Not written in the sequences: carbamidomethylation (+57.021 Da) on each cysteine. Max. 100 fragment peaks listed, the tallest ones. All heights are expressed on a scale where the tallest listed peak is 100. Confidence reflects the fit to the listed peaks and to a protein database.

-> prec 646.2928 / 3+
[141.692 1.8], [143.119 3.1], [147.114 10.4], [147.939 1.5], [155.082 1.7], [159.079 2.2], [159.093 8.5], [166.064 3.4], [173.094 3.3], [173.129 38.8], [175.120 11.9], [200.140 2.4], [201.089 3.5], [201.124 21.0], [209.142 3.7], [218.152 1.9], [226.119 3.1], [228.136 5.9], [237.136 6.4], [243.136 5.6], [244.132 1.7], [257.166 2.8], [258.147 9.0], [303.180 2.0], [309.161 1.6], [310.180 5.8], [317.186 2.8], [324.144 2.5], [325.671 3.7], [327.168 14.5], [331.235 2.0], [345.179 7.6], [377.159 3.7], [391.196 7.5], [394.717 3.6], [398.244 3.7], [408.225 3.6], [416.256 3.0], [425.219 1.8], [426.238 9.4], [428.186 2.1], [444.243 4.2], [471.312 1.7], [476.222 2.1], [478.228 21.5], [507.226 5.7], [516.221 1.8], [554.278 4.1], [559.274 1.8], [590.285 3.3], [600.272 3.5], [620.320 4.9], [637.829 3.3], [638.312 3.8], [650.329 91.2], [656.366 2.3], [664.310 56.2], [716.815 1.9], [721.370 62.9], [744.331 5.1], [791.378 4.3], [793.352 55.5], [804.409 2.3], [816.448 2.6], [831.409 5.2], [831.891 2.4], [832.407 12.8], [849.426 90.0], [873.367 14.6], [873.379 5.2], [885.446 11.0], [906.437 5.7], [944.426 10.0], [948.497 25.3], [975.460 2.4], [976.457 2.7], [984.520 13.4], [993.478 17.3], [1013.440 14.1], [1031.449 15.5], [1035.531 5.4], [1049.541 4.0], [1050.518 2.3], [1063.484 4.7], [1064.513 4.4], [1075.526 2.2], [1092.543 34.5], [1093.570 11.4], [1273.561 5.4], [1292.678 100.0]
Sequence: AEQRDGSEASLEWSSER
Estimated confidence: secure
PTMs: none
Molecular formula: C78H121N25O33
Explained intensity: 28%
Bond coverage: 11 of 16
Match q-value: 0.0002
Identified fragments: y1+ 175.120 | y3+ 391.196 | y4+ 478.228 | y5+ 664.310 | y6+ 793.352 | y7+ 906.437 | y8+ 993.478 | y9+ 1064.513 | b2+ 201.089 | b5+ 600.272 | b7+ 744.331 | b8+ 873.367 | b9+ 944.426 | b10+ 1031.449 | b10++ 516.221 | b12+ 1273.561 | y5-NH3++ 324.144 | y8-H2O+ 975.460 | y8-NH3+ 976.457 | b8-H2O++ 428.186 | b10-H2O+ 1013.440 | b10-H2O++ 507.226 | a2+ 173.094 | W immonium 159.093

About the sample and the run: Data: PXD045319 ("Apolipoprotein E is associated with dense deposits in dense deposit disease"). Organism(s): Homo sapiens. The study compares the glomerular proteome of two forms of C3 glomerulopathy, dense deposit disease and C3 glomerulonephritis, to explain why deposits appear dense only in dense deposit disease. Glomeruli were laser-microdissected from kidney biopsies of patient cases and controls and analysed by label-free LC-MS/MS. Sample details: material: laser-microdissected glomeruli (FFPE kidney biopsy); clinical group: C3 glomerulonephritis. The digest was prepared with trypsin.